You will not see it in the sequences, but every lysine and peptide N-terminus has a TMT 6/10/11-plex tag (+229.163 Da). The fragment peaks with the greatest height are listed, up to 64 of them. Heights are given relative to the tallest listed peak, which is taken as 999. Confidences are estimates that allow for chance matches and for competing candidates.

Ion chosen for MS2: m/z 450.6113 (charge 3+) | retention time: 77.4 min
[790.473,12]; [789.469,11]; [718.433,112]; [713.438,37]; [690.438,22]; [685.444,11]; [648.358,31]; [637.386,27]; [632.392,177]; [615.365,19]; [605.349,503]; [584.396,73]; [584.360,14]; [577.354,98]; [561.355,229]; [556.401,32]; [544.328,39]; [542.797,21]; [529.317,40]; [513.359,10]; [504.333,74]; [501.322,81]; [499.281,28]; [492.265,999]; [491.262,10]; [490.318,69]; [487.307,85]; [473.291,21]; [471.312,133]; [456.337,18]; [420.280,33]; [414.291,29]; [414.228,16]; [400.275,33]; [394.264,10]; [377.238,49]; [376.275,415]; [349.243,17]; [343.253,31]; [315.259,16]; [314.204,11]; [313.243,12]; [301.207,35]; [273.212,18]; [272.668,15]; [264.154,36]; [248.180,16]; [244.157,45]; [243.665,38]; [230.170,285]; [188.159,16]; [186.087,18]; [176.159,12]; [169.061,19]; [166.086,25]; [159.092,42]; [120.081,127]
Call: FDIIAGQK, 99%
Precursor mass error: +0.0 ppm; Cleavages seen: 7 of 7; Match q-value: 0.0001; Order not fixed by the main ion series: none
Peak assignments: imm(F) (120.081), int GQ (186.087), cleaved tag (230.170), y(2)-NH3(2+) (244.157), y(3)-NH3(2+) (272.668), a(1) (349.243), y(1) (376.275), b(1) (377.238), b(2) (492.265), y(2) (504.333), y(3)-NH3 (544.328), y(3) (561.355), a(3) (577.354), b(3) (605.349), y(4)-NH3 (615.365), y(4) (632.392), a(4) (690.438), b(4) (718.433), b(5) (789.469)

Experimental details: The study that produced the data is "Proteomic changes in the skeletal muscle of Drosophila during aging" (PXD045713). Origin (species): Drosophila melanogaster. Sample details: run type: fraction series; strain: w1118; material: thorax (skeletal muscle), male; mixed conditions: age 1 week and 8 weeks; fraction: 6. For digestion, trypsin was used. The instrument was Orbitrap Fusion, and the fragmentation method was HCD.